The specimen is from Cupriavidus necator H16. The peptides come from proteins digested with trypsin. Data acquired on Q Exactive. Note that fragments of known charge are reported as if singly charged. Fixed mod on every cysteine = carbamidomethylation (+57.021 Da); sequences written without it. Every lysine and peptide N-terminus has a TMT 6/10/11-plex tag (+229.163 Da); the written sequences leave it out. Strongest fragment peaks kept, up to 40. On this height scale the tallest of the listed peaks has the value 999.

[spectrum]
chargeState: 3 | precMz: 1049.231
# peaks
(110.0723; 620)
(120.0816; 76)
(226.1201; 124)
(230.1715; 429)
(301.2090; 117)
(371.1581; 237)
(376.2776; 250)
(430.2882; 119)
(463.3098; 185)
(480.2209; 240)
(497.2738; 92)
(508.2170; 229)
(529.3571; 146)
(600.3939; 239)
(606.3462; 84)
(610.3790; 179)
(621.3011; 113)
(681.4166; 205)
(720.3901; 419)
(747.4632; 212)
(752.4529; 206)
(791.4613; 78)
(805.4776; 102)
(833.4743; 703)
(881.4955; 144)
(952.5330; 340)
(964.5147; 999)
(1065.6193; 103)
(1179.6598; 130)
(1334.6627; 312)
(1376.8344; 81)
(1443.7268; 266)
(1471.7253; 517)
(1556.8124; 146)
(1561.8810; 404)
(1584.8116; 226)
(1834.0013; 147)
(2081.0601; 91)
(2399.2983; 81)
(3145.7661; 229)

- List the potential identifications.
  AFSANLMPGTDHLPATLNIAEAAFSK
Confidence: 99%
Other candidates: -

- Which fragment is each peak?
  376.2776 (y1 +K); 463.3098 (y2 +S); 610.3790 (y3 +F); 681.4166 (y4 +A); 752.4529 (y5 +A); 881.4955 (y6 +E); 952.5330 (y7 +A); 1065.6193 (y8 +I); 1179.6598 (y9 +N); 1561.8810 (y13); 301.2090 (b1 +A); 606.3462 (b4 +FSA); 720.3901 (b5 +N); 833.4743 (b6 +L); 964.5147 (b7 +M); 1334.6627 (b11); 1471.7253 (b12 +H); 1584.8116 (b13 +L); 2081.0601 (b18); 805.4776 (a6); 1443.7268 (a12); 1556.8124 (a13); 371.1581 (internal PGTD); 497.2738 (internal PATLN); 508.2170 (internal PGTDH); 621.3011 (internal PGTDHL); 110.0723 (imm H); 120.0816 (imm F); 230.1715 (intact tag)

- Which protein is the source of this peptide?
  Aspartate aminotransferase family protein (aptA, Q0KEZ8), residues 166 to 191.